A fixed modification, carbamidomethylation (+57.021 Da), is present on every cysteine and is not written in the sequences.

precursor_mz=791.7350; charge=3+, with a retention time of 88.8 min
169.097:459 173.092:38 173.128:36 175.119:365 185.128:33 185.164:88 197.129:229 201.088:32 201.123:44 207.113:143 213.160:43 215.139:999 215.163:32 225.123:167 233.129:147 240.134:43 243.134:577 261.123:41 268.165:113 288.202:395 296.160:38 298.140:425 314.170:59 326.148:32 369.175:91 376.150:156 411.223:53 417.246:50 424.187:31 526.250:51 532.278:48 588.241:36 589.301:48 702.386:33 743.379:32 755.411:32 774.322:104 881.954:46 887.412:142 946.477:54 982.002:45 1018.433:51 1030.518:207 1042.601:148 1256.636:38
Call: ELAPAELDTFEDQRLVEELR
Certainty: 90%
Modifications: none; Matched intensity: 73%; Source protein: Large ribosomal subunit protein uL29 (rpmC, A0A4Y4B184); Residues: 7-26; Order not shown by the fragments: E1-L2, L7-D12, Q13-E17
Explained peaks: 169.097 (int(AP)) | 173.092 (int(AE-CO)) | 175.119 (y1) | 185.128 (int(LA)) | 185.164 (int(LV-CO)) | 201.088 (int(AE)) | 213.160 (int(LV)) | 215.139 (a2) | 225.123 (b2-H2O) | 240.134 (int(APA)) | 243.134 (b2) | 288.202 (y2) | 296.160 (b3-H2O) | 298.140 (int(PAE)) | 314.170 (b3) | 369.175 (int(APAE)) | 411.223 (b4) | 417.246 (y3) | 526.250 (int(PAELD)) | 881.954 (y14++) | 946.477 (y15++) | 1030.518 (y17++) | 1042.601 (y8)

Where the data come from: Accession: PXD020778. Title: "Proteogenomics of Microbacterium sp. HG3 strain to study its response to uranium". The analysed material came from Microbacterium sp. Sample conditions: strain: HG3. Digestion of the proteins employed trypsin. What were the spectra measured on? Q Exactive HF.